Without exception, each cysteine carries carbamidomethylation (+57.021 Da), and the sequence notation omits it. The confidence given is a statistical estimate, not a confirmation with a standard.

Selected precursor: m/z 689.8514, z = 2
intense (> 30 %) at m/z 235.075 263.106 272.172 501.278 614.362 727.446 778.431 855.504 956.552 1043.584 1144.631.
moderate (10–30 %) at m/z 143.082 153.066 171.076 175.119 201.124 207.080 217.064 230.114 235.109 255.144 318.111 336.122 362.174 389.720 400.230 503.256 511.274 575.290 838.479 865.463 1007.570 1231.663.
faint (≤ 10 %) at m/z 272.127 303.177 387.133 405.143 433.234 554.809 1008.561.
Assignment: M[Oxidation]STSTQIITQPR, 0.99
Modified residues: oxidation on M1
Elemental formula: C56H99N17O21S
Matched intensity: 73%
Bond coverage: 11 of 11
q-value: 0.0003
Explained peaks:
| m/z | ion |
|---|---|
| 175.119 | y1 |
| 272.172 | y2 |
| 400.230 | y3 |
| 501.278 | y4 |
| 614.362 | y5 |
| 727.446 | y6 |
| 855.504 | y7 |
| 956.552 | y8 |
| 1043.584 | y9 |
| 1144.631 | y10 |
| 1231.663 | y11 |
| 235.075 | b2 |
| 336.122 | b3 |
| 255.144 | y2-NH3 |
| 838.479 | y7-NH3 |
| 171.076 | b2-CH4SO |
| 217.064 | b2-H2O |
| 318.111 | b3-H2O |
| 405.143 | b4-H2O |
| 207.080 | a2 |
| 230.114 | internal-TQ |

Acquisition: The proteins underwent trypsin digestion. The instrument was Q Exactive Plus, and the fragmentation method was HCD.